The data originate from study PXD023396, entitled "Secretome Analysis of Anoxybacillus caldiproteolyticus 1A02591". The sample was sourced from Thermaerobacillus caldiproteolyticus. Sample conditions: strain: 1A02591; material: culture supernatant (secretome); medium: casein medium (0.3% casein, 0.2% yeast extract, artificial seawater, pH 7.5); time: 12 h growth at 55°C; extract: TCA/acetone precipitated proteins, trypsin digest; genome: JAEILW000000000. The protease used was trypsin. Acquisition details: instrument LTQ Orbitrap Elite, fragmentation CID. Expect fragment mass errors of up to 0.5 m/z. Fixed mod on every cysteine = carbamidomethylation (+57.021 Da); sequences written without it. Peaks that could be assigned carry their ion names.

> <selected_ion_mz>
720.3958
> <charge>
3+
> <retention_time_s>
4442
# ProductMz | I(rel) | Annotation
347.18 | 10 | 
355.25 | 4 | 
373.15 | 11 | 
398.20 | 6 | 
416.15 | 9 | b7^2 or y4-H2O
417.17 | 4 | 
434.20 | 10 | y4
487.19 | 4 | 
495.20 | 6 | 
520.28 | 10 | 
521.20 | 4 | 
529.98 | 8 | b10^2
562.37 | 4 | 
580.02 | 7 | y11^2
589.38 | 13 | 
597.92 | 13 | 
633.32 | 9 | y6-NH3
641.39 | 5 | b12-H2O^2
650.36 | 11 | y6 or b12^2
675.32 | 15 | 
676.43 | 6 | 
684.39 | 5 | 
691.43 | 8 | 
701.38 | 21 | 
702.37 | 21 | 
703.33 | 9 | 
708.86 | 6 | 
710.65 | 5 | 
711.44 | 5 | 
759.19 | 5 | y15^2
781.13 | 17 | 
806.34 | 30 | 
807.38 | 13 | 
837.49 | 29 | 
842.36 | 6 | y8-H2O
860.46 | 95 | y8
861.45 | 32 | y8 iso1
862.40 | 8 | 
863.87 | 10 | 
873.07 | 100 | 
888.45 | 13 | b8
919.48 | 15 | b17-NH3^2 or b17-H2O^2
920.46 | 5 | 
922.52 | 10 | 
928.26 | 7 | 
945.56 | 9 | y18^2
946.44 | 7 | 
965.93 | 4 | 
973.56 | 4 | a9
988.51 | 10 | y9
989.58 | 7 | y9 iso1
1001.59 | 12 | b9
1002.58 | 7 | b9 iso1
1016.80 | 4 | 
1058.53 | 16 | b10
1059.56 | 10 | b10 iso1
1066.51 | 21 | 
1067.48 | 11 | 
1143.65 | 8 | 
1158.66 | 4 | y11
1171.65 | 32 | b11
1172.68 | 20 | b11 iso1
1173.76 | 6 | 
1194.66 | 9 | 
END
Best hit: IRFPETSGIGIKPISEEGTK - 99%
Calculated mass: 2158.1634 Da
Precursor error: +1.0 ppm
Share of listed intensity explained: 42%
Bonds covered: 8 of 19
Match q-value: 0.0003
Protein: Isocitrate dehydrogenase [NADP] (HNR31_000536, A0A7V9Z4B3)
Species: Thermaerobacillus caldiproteolyticus